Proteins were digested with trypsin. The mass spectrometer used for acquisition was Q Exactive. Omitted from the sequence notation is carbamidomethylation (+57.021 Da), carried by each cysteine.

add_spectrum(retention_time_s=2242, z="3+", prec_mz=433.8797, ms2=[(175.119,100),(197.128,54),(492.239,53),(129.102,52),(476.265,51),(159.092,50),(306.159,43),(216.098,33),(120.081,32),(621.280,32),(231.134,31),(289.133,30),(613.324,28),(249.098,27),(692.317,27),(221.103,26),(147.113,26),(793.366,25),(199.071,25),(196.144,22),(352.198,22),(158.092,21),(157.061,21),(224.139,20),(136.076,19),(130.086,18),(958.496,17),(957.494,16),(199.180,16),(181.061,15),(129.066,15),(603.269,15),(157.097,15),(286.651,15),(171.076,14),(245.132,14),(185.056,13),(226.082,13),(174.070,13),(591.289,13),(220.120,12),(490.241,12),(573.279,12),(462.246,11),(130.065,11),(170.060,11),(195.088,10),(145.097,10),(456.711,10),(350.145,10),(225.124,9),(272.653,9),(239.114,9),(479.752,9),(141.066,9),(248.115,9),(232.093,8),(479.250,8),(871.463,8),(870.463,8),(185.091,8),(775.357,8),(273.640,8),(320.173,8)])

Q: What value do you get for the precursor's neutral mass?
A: From (m/z − 1.00728) × 3 we get 1298.617 Da.

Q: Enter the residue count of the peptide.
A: The peptide has 10 residues.

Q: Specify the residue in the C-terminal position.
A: Arginine, R.

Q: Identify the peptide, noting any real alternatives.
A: QLQHTAEWMR
Conf.: 0.99
Next best: none in contention

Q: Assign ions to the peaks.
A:
175.119 y1
492.239 y3
159.092 W immonium
306.159 y2
621.280 y4
289.133 y2-NH3
692.317 y5
793.366 y6
352.198 b3-H2O
158.092 y1-NH3
224.139 b2-H2O
603.269 y4-H2O
245.132 b4-H2O++
591.289 b5-NH3
490.241 b4-NH3
456.711 y7-H2O++
225.124 b2-NH3
775.357 y6-H2O

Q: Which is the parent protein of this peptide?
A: DUF4139 domain-containing protein (TDE_1089, Q73NR3), residues 88 to 97.

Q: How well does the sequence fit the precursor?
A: Since the calculated m/z is 433.8803, the error works out to -1.3 ppm.

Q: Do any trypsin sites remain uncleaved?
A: None.